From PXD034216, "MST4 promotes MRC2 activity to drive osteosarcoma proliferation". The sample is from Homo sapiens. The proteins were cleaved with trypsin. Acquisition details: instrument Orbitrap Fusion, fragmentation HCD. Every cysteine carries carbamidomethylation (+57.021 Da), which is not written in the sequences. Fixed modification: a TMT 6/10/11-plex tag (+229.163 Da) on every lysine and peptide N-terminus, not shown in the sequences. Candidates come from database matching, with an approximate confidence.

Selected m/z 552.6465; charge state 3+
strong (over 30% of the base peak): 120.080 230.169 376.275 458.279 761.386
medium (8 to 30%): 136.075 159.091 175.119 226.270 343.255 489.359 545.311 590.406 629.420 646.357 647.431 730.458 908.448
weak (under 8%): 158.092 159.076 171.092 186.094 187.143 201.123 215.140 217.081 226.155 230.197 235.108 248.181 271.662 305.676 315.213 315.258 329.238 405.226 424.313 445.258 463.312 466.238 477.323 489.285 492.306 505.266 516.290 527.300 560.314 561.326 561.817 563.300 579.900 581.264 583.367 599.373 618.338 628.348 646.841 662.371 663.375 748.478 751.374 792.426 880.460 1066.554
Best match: LDSTDFTGTIK
How sure: confident
Competing matches: none in contention
Theoretical neutral mass: 1654.9183 Da
Explained intensity: 73%
Cleavages seen: 10 of 10
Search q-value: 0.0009
Protein match: Transferrin receptor protein 1 (TFRC, P02786)
Position in protein: 135-145
Species: Homo sapiens
Precursor neutral mass: 1654.918 Da
Assigned peaks: 376.275: y1+ | 489.359: y2+ | 590.406: y3+ | 647.431: y4+ | 748.478: y5+ | 343.255: b1+ | 458.279: b2+ | 545.311: b3+ | 646.357: b4+ | 761.386: b5+ | 908.448: b6+ | 629.420: y4-H2O+ | 315.213: y4-H2O++ | 730.458: y5-H2O+ | 527.300: b3-H2O+ | 628.348: b4-H2O+ | 315.258: a1+ | 880.460: a6+ | 159.076: internal TG | 187.143: internal TI-CO | 215.140: internal TI | 217.081: internal TD | 120.080: immonium F | 230.169: intact tag